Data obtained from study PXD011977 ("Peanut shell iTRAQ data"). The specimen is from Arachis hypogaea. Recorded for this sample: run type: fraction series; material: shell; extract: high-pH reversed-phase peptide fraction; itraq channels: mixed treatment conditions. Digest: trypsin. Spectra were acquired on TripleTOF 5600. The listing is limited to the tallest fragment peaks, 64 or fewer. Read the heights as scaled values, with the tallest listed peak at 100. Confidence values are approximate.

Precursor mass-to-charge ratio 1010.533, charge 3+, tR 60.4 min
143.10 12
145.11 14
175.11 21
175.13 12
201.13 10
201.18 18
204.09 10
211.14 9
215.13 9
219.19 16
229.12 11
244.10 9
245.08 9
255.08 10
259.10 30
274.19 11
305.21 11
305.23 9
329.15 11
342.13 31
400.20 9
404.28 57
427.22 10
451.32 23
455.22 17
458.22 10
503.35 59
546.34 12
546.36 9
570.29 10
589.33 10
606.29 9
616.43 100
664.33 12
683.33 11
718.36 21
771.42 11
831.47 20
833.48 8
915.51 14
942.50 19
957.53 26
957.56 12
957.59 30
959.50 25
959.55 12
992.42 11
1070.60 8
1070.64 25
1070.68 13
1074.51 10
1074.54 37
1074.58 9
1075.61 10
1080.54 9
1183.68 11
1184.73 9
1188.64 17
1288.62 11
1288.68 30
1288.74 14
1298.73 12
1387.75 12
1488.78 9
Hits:
  [+304.2054]-VVLPEDLIDNETVTLDQIESN[+0.9840]IVR, highly likely
Calculated monoisotopic mass: 3028.6123 Da; Bonds covered: 17 of 23; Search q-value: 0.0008; Precursor neutral mass: 3028.577 Da; Residues the ladder does not order: P4-D6, N10-E11, T14-L15, S20-I22
Assignments: 175.11 is y1 | 211.14 is LP internal | 229.12 is DL internal | 245.08 is ED internal | 274.19 is y2 | 305.21 is whole tag | 342.13 is PED internal | 404.28 is b1 | 455.22 is LPED internal | 458.22 is TLDQ internal | 503.35 is b2 | 589.33 is y5 | 616.43 is b3 | 683.33 is PEDLID internal | 718.36 is y6 | 831.47 is y7 | 942.50 is y8-17 | 957.56 is b6 | 959.50 is y8 | 1070.64 is b7 | 1074.54 is y9 | 1183.68 is b8 | 1288.68 is y11 | 1298.73 is b9 | 1387.75 is y12 | 1488.78 is y13